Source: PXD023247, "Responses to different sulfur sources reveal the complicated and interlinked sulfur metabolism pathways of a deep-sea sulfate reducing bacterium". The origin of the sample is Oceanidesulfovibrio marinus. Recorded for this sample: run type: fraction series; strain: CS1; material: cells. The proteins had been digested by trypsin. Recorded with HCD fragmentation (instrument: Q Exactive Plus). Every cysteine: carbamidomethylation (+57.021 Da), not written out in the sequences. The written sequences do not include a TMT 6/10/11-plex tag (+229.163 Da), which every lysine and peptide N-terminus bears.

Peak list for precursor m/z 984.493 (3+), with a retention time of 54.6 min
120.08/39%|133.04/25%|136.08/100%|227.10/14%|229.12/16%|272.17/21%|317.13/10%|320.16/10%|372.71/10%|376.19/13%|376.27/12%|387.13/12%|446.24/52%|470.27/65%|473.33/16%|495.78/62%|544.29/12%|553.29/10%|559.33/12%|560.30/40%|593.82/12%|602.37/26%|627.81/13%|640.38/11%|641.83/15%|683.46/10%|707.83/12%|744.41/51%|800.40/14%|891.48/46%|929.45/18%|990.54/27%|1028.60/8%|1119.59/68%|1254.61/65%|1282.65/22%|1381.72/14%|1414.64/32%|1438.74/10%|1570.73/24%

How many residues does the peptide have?
The peptide has 24 residues.

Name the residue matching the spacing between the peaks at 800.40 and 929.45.
The match is glutamate (E): gap 129.05, residue mass 129.04.

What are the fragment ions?
  272.17 y2 +PR
  470.27 y4 +PT
  640.38 y6 +GL
  800.40 y7 +C
  929.45 y8 +E
  1254.61 y11 +PEV
  627.81 y11²⁺
  1414.64 y12 +C
  707.83 y12²⁺
  1570.73 y14 +GV
  446.24 b2 +DT
  559.33 b3 +L
  744.41 b5 +GQ
  891.48 b6 +F
  990.54 b7 +V
  1119.59 b8 +E
  1282.65 b9 +Y
  1381.72 b10 +V
  1438.74 b11 +G
  227.10 PE internal
  229.12 VE internal
  317.13 GVC internal
  320.16 YVG internal
  376.19 FVE internal
  387.13 CPE internal
  120.08 F immonium
  133.04 C(cam) immonium
  136.08 Y immonium

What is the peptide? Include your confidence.
1. DTLGQFVEYVGVCPEVECGLPTPR (very high)

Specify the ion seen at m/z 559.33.
m/z 559.33 is labelled b3, which refers to the first 3 residues (DTL), charge 1+.

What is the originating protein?
DUF1722 domain-containing protein (DQK91_11510, A0A6P1ZGQ4), residues 41 to 64.

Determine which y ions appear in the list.
y2, y4, y6, y7, y8, y11, y12 and y14.

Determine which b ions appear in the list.
b2, b3, b5, b6, b7, b8, b9, b10 and b11.